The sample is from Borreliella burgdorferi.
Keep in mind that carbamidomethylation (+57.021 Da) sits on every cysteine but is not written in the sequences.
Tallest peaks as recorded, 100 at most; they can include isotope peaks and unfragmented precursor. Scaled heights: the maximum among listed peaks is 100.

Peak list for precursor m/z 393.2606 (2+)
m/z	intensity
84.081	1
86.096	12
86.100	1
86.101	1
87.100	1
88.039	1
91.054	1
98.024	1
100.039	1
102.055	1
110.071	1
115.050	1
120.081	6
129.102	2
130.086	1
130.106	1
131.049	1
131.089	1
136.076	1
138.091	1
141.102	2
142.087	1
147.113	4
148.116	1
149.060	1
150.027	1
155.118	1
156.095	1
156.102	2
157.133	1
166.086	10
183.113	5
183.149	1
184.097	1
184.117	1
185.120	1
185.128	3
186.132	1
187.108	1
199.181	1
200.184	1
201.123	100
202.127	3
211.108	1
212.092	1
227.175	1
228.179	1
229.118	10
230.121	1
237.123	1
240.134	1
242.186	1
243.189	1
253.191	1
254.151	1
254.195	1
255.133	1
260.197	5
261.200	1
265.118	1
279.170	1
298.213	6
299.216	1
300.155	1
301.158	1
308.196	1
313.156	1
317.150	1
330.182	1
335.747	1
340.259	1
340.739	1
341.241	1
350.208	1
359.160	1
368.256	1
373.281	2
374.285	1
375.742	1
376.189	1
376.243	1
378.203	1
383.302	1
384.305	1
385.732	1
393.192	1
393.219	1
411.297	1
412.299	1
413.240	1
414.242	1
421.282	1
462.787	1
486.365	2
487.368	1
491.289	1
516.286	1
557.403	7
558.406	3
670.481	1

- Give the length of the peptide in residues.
  Peptide length = 7 residues.

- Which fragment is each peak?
  - Imm-K-17, 84.081
- Imm-L/I, 86.096
- Imm-L/I 13C, 87.100
- y1-18, 129.102
- y1-17, 130.086
- y1-18 13C, 130.106
- y1-17 13C, 131.089
- y1, 147.113
- y1 13C, 148.116
- int. AI-28, 157.133
- int. AI, 185.128
- int. AI 13C, 186.132
- int. IL-28, 199.181
- int. IL-28 13C, 200.184
- a2, 201.123
- a2 13C, 202.127
- b2-18, 211.108
- b2-17, 212.092
- int. IL, 227.175
- int. IL 13C, 228.179
- b2, 229.118
- b2 13C, 230.121
- y2-18, 242.186
- y2-18 13C, 243.189
- y2, 260.197
- y2 13C, 261.200
- int. AIL, 298.213
- int. AIL 13C, 299.216
- b3, 300.155
- b3 13C, 301.158
- int. ILL, 340.259
- y3, 373.281
- y3 13C, 374.285
- int. AILL, 411.297
- int. AILL 13C, 412.299
- b4, 413.240
- b4 13C, 414.242
- y4, 486.365
- y4 13C, 487.368
- y5, 557.403
- y5 13C, 558.406

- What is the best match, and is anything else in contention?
  LN(+0.98)AILLK, firm

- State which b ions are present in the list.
  b2, b3 and b4.

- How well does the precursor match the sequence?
  Compared with the calculated m/z (393.2602), the error amounts to +1.0 ppm.